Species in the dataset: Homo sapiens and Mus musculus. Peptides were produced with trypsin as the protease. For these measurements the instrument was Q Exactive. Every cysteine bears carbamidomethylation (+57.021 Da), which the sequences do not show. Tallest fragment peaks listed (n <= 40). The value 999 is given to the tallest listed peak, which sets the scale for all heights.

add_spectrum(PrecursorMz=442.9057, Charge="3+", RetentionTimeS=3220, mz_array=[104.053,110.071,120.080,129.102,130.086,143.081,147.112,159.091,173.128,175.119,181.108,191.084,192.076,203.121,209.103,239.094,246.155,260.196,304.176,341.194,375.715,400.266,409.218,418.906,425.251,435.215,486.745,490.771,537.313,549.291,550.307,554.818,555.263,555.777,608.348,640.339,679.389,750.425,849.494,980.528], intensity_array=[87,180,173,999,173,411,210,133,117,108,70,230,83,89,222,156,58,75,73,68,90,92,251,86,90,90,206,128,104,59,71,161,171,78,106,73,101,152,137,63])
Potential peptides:
#1 SMKMVAAAKYAR (0.99)
Molecular formula: C57H99N17O15S2
Matched intensity: 31%
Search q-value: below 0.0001
Precursor neutral mass: 1325.695 Da
Marked peaks:
- imm(M), 104.05
- y1, 175.12
- a2, 191.08
- y2, 246.16
- y7 2+, 375.72
- y3, 409.22
- y8 2+, 425.25
- y9 2+, 490.77
- y4, 537.31
- y10 2+, 554.82
- y5, 608.35
- y6, 679.39
- y7, 750.43
- y8, 849.49
- y9, 980.53